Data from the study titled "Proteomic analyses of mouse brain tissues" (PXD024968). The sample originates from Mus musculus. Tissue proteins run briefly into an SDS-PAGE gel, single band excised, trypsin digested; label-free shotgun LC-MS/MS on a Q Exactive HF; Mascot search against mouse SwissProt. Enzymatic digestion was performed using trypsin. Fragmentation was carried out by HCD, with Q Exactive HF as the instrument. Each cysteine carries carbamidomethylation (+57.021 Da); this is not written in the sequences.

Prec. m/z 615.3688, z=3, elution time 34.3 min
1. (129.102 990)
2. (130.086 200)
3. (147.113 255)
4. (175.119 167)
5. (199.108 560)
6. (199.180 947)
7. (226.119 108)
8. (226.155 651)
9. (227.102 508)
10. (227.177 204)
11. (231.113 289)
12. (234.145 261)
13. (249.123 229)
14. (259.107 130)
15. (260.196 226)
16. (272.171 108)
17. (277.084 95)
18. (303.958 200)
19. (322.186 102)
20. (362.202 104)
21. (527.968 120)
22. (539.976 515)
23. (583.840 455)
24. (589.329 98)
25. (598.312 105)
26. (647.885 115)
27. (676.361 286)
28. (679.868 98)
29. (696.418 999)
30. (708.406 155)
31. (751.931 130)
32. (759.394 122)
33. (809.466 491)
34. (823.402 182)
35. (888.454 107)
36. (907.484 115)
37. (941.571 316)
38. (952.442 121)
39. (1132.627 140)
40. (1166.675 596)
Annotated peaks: 147.113 = y1+ +K; 260.196 = y2+ +L; 941.571 = y8+; 1166.675 = y10+ +PQ; 583.840 = y10++; 647.885 = y11++ +K; 696.418 = y12++ +P; 809.466 = y14++ +PE; 539.976 = y14+++; 227.177 = b2+ +LL; 129.102 = y1-H2O+; 130.086 = y1-NH3+; 751.931 = y13-H2O++; 199.180 = a2+; 199.108 = internal PE-CO; 226.119 = internal PQ; 226.155 = internal PK; 227.102 = internal PE
Possible peptides: {"LLPEPKPQPKEEVVLK": "fairly confident, 90%"}
Chemical formula: C86H146N20O24
Theoretical neutral mass: 1843.0819 Da
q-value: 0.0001
Source protein: Titin (Ttn, A2ASS6)
Location: 12726-12741
Species: Mus musculus
Neutral mass: 1843.085 Da